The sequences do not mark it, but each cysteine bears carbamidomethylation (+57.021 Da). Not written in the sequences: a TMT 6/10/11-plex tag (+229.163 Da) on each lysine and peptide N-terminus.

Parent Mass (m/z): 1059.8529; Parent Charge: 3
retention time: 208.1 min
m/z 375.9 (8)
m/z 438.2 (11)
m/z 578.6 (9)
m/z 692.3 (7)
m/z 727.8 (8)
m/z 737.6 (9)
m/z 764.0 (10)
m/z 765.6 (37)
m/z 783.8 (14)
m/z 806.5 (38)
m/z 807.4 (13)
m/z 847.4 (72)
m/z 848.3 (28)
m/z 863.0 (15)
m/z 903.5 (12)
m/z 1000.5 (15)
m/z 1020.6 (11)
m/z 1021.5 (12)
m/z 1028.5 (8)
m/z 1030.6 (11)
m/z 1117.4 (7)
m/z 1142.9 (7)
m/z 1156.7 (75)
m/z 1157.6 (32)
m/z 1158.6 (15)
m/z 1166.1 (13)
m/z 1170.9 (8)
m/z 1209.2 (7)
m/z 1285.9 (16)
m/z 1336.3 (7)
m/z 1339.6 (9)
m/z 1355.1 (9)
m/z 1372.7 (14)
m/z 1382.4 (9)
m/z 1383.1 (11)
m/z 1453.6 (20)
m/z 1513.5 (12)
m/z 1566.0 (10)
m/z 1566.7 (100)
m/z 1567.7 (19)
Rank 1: GS[Phospho]GS[Phospho]VDETLFALPAASEPVIPSSAEK
Confidence in the match: uncertain, 60%
Also possible: GSGS[Phospho]VDET[Phospho]LFALPAASEPVIPSSAEK - outside chance, 15%; GS[Phospho]GSVDET[Phospho]LFALPAASEPVIPSSAEK - outside chance, 15%
Too few site-determining ions to place the modification firmly.
Protein: Reticulon-4 (Rtn4, Q99P72); Taxon: Mus musculus; Observed mass: 3176.537 Da
Labelled peaks for the first candidate: b12 1566.7; y9 1156.7; y6 847.4; y14++ 806.5; y9 13C 1157.6; y6 13C 848.3; b11 1453.6; b12 13C 1567.7; y10 1285.9; y15++ 863.0; y11 1372.7; b13-H3PO4++ or b12++ 783.8; b15++ 903.5; b7 1021.5; b10 1382.4; y18++ 1028.5; y5++ 375.9; b20-H3PO4++ 1117.4; b22-H3PO4++ 1209.2

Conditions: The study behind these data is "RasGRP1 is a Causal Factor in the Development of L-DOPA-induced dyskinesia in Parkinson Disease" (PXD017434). Organism of origin: Mus musculus. The study asks how striatal RasGRP1 contributes to L-DOPA-induced dyskinesia in a 6-hydroxydopamine lesioned mouse model of Parkinson disease. Striatum from wild type and RasGRP1 knockout mice treated with L-DOPA was analysed by TMT-labelled phosphoproteomics, with both genotypes multiplexed in each plex. Sample details: material: striatum; treatment: L-DOPA; extract: phosphopeptide enrichment (Fe-NTA). Peptides were produced with trypsin as the protease. Spectra were acquired by CID fragmentation; the instrument was Orbitrap Fusion. MS2 resolution: low (0.5 m/z tolerance).